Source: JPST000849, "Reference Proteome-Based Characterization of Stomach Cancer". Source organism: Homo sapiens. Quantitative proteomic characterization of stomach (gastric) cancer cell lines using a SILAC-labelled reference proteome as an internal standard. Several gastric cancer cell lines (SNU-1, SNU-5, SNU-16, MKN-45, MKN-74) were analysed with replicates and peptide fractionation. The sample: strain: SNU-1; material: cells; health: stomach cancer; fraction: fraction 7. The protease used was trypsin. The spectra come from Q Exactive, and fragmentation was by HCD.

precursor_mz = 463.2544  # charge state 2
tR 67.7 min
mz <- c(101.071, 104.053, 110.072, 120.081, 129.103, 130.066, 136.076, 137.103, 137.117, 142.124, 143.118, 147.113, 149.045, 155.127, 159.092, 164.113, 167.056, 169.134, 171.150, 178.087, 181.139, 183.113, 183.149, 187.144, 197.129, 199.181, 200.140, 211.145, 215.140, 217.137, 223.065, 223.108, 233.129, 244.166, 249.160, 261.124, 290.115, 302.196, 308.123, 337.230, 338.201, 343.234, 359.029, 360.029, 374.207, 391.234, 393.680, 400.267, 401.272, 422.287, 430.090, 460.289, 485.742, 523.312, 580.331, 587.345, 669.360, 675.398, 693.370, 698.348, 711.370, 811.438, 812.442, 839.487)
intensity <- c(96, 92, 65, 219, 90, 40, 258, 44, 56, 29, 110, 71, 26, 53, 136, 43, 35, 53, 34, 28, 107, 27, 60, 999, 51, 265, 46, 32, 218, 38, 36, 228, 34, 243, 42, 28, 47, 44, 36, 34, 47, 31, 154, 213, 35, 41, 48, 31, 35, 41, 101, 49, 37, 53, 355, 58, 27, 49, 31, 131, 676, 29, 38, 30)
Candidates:
1) TLMGWGVR[Label:13C(6)], probability 99%
Elemental formula: C35[13C]6H66N12O10S | Precursor error: -0.5 ppm | Matched intensity: 42% | Bond coverage: 5 of 7 | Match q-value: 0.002 | Protein: Ubiquitin-like modifier-activating enzyme ATG7 (ATG7, O95352) | Taxon: Homo sapiens
Interpreted peaks: 104.053: imm M | 159.092: imm W | 164.113: y(1)-NH3 | 181.139: y(1) | 187.144: a(2) | 197.129: b(2)-H2O | 215.140: b(2) | 337.230: y(3) | 523.312: y(4) | 580.331: y(5) | 711.370: y(6)